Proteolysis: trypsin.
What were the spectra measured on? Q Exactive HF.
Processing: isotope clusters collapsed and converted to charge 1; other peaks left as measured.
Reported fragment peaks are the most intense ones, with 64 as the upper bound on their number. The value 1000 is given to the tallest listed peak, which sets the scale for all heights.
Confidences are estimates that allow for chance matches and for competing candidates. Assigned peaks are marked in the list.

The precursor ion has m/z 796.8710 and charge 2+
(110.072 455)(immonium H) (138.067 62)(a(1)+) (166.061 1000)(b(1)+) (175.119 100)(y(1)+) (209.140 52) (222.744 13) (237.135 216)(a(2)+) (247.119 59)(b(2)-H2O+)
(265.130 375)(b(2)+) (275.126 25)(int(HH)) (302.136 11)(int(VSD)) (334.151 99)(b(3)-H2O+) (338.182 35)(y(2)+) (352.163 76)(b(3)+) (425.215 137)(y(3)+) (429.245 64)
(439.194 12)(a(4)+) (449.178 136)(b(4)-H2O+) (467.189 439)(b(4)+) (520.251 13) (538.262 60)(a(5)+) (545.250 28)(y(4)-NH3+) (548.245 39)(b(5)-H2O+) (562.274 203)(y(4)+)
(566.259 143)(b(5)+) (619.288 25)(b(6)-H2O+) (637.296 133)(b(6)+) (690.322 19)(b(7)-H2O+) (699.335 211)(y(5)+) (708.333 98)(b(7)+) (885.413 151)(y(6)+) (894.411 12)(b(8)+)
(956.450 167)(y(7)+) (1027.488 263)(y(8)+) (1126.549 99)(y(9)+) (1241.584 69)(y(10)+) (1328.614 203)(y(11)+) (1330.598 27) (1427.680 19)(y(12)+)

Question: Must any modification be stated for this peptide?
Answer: Yes. Modification list: formylation on the N-terminus.

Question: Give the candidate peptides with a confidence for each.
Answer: [+27.9949]-HVSDVAAWHHSYR (90%)

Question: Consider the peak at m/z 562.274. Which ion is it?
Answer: mz=562.274; ion=y(4)+; description=the last 4 residues (HSYR), charge 1+

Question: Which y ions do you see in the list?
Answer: y1, y2, y3, y4, y5, y6, y7, y8, y9, y10, y11 and y12.